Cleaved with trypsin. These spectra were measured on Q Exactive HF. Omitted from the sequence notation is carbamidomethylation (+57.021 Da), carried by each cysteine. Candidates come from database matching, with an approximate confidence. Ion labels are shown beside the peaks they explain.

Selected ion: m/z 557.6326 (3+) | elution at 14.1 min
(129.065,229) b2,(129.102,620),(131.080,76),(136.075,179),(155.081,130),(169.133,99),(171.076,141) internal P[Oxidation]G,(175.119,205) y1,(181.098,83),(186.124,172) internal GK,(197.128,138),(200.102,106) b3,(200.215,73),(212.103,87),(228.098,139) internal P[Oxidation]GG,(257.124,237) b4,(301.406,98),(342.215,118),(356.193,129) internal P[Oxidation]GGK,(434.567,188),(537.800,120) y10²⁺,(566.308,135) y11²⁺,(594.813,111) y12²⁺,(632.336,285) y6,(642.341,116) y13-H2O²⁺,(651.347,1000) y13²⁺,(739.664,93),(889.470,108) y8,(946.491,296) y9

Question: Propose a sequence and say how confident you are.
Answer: GAAGIP[Oxidation]GGKGEKGETGLR 0.90

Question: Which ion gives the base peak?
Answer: m/z 651.347 is y13²⁺: the last 13 residues (PGGKGEKGETGLR), charge 2+.

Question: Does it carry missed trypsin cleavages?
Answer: 2 missed: after K9 and K12.

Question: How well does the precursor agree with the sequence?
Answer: +0.7 ppm, based on a calculated m/z of 557.6322.

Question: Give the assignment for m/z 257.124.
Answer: m/z 257.124 is identified as b4, representing the first 4 residues (GAAG), charge 1+.